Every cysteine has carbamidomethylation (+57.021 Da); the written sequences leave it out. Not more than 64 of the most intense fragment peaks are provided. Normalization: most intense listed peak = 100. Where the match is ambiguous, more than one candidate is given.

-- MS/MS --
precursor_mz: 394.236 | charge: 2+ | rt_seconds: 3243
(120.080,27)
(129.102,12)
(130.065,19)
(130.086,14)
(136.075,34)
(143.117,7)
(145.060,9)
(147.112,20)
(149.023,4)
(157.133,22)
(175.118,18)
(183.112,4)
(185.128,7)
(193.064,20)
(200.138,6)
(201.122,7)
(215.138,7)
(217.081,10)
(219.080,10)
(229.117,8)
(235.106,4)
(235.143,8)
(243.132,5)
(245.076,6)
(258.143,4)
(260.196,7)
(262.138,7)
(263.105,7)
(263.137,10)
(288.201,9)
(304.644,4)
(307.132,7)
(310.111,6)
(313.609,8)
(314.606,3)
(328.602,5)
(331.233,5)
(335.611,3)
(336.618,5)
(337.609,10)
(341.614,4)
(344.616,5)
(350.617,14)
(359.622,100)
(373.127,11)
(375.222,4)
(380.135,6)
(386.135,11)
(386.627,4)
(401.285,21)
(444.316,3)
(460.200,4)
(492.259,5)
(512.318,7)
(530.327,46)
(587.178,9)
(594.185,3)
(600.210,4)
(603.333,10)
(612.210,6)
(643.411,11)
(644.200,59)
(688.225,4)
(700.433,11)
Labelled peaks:
- y1 +R, 175.118
- y2 +L, 288.201
- y3 +I, 401.285
- y4 +E, 530.327
- y5 +I, 643.411
- b2 +GS, 145.060
- b3 +I, 258.143
- y4-H2O, 512.318
Best candidate: GSIEILR
Certainty: 50%
Lower-ranked matches: SGLELLR (prob. 20%)
Precursor neutral mass: 786.457 Da

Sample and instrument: The specimen is from Mus musculus. The enzyme used for digestion was trypsin. Instrument and fragmentation method: Q Exactive HF, HCD.